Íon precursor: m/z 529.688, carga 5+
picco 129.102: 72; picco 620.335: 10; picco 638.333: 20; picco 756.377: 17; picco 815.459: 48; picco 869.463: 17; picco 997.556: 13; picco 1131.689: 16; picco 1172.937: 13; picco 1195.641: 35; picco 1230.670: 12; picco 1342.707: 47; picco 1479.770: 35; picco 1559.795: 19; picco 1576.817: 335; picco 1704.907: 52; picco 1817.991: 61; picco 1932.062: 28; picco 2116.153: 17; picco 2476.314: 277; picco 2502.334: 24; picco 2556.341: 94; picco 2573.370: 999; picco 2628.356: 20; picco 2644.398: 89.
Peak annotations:
m/z 2573.370: y21
m/z 1576.817: y12
m/z 2476.314: y20
m/z 2556.341: y21-NH3
m/z 2644.398: parent
m/z 1817.991: y14
m/z 1704.907: y13
m/z 815.459: y6
m/z 1342.707: y10
m/z 1479.770: y11
m/z 1195.641: y9
m/z 1559.795: y12-NH3
Sequence: APSRNGMILKPHFHKDWQRRVA
Estimated confidence: 90%
Modified residues: none; Calculated monoisotopic mass: 2643.4081 Da; Explained intensity: 88%; Bonds covered: 9 of 21; Protein: Large ribosomal subunit protein eL13 (RPL13, Q56JZ1); Residues: 2-23; Protein's organism: Bos taurus; Observed mass: 2643.404 Da; Residues the ladder does not order: S3-I8, H14-D16, W17-A22

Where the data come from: The biological source of the sample is Bos taurus. The workflow contained no protease digestion step.